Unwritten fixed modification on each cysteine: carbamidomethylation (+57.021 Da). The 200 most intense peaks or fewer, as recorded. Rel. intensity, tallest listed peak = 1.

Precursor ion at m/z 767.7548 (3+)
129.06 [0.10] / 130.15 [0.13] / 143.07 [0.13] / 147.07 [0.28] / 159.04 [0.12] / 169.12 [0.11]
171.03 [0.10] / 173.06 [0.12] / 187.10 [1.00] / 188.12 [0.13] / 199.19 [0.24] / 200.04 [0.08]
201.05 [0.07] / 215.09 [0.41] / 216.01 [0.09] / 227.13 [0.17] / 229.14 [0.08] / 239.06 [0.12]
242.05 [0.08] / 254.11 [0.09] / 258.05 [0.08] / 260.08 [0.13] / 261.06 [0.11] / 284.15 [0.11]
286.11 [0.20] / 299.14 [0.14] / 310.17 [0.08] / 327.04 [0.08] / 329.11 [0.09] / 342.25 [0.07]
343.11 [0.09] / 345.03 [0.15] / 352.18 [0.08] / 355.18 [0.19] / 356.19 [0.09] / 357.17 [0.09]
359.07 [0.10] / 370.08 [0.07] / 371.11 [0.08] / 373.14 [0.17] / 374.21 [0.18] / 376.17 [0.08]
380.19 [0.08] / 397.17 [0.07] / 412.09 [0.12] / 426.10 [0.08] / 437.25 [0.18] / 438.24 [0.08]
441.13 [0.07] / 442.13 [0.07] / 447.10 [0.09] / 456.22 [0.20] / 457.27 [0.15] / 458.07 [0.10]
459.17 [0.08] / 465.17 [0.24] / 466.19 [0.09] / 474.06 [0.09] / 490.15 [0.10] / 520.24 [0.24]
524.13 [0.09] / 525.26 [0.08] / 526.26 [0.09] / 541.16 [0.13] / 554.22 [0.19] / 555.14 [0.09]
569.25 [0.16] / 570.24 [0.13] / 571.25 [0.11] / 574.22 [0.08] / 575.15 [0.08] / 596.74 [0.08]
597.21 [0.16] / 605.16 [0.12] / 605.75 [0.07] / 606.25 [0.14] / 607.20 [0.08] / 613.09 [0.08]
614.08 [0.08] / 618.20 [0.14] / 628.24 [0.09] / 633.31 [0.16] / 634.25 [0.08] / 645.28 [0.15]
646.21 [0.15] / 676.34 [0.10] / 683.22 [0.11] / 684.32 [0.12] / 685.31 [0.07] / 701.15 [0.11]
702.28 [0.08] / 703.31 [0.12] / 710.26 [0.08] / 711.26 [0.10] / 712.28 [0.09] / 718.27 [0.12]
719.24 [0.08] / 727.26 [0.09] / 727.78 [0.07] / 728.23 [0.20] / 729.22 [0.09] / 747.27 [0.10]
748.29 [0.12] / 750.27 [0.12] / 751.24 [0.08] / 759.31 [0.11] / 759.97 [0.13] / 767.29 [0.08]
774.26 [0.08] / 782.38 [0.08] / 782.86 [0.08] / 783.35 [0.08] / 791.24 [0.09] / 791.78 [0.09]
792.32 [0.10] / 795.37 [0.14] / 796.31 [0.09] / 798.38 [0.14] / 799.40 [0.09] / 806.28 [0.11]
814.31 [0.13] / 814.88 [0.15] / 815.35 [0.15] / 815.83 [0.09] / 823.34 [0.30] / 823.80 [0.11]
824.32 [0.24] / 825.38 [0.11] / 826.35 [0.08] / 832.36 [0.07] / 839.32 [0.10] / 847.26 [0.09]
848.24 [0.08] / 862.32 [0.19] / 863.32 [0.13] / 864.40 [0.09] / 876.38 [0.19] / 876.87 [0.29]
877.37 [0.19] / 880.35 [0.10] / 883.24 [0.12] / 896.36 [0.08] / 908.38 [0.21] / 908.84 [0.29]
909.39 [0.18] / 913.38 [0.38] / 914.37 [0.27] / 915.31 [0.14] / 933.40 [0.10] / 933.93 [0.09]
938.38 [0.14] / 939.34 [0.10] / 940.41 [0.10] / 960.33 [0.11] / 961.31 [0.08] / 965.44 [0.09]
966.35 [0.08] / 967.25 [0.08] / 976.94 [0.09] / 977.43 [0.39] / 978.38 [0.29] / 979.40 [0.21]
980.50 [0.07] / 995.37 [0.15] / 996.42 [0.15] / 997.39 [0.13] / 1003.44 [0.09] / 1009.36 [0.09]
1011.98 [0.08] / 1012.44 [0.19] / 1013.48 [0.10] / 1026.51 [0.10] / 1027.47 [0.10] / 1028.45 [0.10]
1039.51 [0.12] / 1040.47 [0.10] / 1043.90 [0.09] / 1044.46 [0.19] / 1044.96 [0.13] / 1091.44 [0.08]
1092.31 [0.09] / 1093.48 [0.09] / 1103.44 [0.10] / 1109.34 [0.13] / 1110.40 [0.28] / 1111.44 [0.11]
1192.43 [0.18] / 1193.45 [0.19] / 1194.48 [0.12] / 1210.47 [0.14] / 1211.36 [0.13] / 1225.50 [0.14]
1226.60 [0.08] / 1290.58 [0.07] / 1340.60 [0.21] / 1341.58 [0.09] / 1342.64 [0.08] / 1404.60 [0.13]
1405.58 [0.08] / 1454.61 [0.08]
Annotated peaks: 147.07 y1 | 187.10 a2 | 215.09 b2 | 229.14 y2-NH3 | 286.11 b3 | 373.14 b4 | 374.21 y3 | 618.20 y5 | 645.28 y11²⁺ | 747.27 y6 | 759.31 y13²⁺ | 823.34 y14²⁺ | 1012.44 b10 | 1013.48 b10 13C | 1028.45 b19²⁺ | 1103.44 y9 | 1404.60 y12 | 1405.58 y12 13C
First choice: TLASLGLQIDSVSLREPM[+15.9949]QVK
Assignment confidence: 99%
Could also be: nothing close
Mods: oxidation on M18 | Calculated mass: 2300.2410 Da | Mass error: +0.7 ppm | Share of listed intensity explained: 15% | Species: Trichodesmium erythraeum | Neutral mass: 2300.243 Da | Order not fixed by the main ion series: T1-L2, L5-L7, S11-V12, S13-R15, P17-M18

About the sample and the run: organism=Trichodesmium erythraeum IMS101. Recorded for this sample: strain: IMS101. The peptides come from proteins digested with trypsin. Spectra were acquired on Orbitrap Fusion. MS2 resolution: low (0.5 m/z tolerance).